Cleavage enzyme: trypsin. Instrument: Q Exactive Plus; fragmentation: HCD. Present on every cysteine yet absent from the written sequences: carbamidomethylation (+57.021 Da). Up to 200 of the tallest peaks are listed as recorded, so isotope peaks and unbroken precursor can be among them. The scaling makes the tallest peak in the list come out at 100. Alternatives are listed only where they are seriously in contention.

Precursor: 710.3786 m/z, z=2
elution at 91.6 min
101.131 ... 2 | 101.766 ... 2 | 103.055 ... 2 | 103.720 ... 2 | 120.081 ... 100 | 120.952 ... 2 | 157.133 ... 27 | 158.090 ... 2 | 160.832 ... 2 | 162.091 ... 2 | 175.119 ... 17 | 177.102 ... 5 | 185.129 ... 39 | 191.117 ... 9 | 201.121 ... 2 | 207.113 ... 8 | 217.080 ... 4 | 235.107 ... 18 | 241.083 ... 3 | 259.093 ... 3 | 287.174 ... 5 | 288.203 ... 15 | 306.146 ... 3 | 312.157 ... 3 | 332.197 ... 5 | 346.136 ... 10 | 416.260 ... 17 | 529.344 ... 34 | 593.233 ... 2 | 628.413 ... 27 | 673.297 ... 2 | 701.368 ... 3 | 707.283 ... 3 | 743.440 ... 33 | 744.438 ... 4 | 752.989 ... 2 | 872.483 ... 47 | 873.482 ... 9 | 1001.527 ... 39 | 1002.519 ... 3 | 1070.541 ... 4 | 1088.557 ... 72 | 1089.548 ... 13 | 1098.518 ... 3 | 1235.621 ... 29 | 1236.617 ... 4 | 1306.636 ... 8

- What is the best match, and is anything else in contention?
  * LAFSEEDVLQLR (confidence 0.99)

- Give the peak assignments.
  175.119 (y1), 288.203 (y2), 416.260 (y3), 529.344 (y4), 628.413 (y5), 743.440 (y6), 872.483 (y7), 1001.527 (y8), 1088.557 (y9), 1235.621 (y10), 185.129 (b2), 332.197 (b3), 158.090 (y1-NH3), 1070.541 (y9-H2O), 157.133 (a2), 701.368 (parent-H2O++), 207.113 (int(FS-CO)), 217.080 (int(SE)), 235.107 (int(FS)), 241.083 (int(EE-H2O)), 259.093 (int(EE)), 306.146 (int(AFS)), 120.081 (imm F), 744.438 (y6 isotope), 873.482 (y7 isotope), 1236.617 (y10 isotope)

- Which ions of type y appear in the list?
  y1, y2, y3, y4, y5, y6, y7, y8, y9 and y10.